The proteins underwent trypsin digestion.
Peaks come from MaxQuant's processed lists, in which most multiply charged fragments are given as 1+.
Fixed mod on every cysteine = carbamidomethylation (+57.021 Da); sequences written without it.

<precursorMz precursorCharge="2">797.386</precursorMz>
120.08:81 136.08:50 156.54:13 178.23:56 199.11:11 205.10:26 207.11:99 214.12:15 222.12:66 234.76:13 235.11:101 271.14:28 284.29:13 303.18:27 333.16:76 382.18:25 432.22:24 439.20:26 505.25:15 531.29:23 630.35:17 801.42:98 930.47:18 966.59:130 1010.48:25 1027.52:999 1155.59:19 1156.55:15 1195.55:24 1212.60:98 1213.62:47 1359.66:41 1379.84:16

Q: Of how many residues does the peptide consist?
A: Length: 14 residues.

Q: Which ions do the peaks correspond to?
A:
y2 +RQ: 303.18
y3 +E: 432.22
y4 +V: 531.29
y5 +V: 630.35
y7 +GN: 801.42
y8 +E: 930.47
y9 +P: 1027.52
y10 +Q: 1155.59
y11 +G: 1212.60
y12 +F: 1359.66
b2 +AY: 235.11
b3 +F: 382.18
b4 +G: 439.20
y9-NH3: 1010.48
y9-H2O²⁺: 505.25
y11-NH3: 1195.55
a2: 207.11
internal FG: 205.10
internal NV: 214.12
internal GNV: 271.14
internal FGQ: 333.16
imm F: 120.08
imm Y: 136.08

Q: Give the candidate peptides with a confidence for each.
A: AYFGQPEGNVVERQ, 99%

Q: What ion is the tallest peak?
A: The ion y9 gives the peak at m/z 1027.52; it corresponds to the last 9 residues (PEGNVVERQ), charge 1+.

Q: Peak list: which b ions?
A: b2, b3 and b4.

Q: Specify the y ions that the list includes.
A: y2, y3, y4, y5, y7, y8, y9, y10, y11 and y12.

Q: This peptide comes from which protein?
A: ribose-5-phosphate isomerase (LOC113508342, A0A7E5X385, Trichoplusia ni), residues 249 to 262.